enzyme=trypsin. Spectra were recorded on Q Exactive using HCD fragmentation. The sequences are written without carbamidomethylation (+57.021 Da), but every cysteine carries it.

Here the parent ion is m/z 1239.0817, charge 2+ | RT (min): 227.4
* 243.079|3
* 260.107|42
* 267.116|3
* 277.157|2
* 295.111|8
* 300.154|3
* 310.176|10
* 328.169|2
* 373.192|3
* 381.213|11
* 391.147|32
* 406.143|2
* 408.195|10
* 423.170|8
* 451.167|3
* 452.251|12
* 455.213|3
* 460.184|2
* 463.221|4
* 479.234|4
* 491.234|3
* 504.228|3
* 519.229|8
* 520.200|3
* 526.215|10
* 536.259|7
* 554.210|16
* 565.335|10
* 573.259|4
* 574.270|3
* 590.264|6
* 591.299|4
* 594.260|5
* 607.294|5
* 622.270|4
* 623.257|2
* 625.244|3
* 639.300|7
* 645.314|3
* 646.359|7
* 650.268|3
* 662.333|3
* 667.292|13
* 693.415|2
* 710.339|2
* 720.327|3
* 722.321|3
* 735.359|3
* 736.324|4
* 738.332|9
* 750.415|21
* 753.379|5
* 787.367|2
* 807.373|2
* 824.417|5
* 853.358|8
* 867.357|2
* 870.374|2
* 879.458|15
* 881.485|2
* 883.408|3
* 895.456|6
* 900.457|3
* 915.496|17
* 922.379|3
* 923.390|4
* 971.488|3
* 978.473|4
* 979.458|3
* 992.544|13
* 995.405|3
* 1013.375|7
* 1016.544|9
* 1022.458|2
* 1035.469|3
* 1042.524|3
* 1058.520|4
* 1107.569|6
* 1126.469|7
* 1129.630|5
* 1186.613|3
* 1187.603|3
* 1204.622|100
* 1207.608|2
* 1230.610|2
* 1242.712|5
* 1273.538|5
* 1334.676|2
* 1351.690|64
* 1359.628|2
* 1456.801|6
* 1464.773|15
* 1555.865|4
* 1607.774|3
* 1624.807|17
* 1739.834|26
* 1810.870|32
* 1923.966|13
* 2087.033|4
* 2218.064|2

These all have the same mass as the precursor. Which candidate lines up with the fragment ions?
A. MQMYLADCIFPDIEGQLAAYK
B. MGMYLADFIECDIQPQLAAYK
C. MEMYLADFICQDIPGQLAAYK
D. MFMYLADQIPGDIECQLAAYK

Option A, MQMYLADCIFPDIEGQLAAYK. How many b and y ions match? 25 for A, 6 for B, 5 for C and 4 for D.

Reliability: 99%
Ions assigned:
243.079	b2-NH3
260.107	b2
267.116	int MY-CO
277.157	int YL
295.111	int MY
300.154	int LAD
310.176	y2
381.213	y3
391.147	b3
408.195	int MYL
423.170	int QMY
452.251	y4
455.213	int PDIE
460.184	int LADC
463.221	int YLAD
479.234	int MYLA
526.215	a4
554.210	b4
565.335	y5
639.300	a5
650.268	b5-NH3
667.292	b5
710.339	a6
720.327	b6-H2O
738.332	b6
750.415	y7
853.358	b7
879.458	y8
992.544	y9
1107.569	y10
1126.469	b9
1186.613	y11-H2O
1187.603	y11-NH3
1204.622	y11
1273.538	b10
1351.690	y12
1464.773	y13
1607.774	y14-NH3
1624.807	y14
1739.834	y15
1810.870	y16
1923.966	y17
2087.033	y18
2218.064	y19